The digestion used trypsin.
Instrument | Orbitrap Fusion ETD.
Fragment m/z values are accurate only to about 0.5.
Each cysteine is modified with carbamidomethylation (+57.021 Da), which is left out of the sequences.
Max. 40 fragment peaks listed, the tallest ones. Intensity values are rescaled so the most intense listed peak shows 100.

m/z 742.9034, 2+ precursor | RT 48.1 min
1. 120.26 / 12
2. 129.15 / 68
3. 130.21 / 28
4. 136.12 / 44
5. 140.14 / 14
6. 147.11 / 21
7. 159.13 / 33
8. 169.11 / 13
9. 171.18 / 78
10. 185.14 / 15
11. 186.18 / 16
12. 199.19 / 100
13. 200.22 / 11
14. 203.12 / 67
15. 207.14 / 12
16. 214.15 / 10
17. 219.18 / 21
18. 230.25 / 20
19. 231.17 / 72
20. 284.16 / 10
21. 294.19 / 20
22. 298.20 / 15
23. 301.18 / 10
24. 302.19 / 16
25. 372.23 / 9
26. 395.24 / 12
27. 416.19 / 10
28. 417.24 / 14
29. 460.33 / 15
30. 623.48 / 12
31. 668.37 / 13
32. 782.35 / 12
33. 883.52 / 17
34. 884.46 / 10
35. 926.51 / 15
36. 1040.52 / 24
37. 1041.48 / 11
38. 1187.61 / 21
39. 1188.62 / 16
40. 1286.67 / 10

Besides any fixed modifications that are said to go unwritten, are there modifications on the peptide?
No modification to report.

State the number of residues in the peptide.
13 residues.

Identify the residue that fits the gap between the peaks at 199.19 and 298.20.
Measured gap 99.01 versus residue mass 99.07: a match to valine (V).

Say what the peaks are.
147.11 [y(1)], 460.33 [y(4)], 623.48 [y(5)], 926.51 [y(8)], 1040.52 [y(9)], 1187.61 [y(10)], 1286.67 [y(11)], 199.19 [b(2)], 298.20 [b(3)], 129.15 [y(1)-H2O], 171.18 [a(2)], 417.24 [a(4)], 120.26 [F immonium], 136.12 [Y immonium], 1041.48 [y(9) isotope], 1188.62 [y(10) isotope]

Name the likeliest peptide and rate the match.
VVVFNTSDYSLIK
Confidence: high, 99%

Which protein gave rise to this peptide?
Alkaline phosphatase (NU08_1986, A0A444W0D1, Flavobacterium anhuiense), residues 128 to 140.

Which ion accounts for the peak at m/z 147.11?
m/z 147.11 is y(1): the last residue (K), charge 1+.

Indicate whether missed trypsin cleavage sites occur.
Count: 0.

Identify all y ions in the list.
y1, y4, y5, y8, y9, y10 and y11.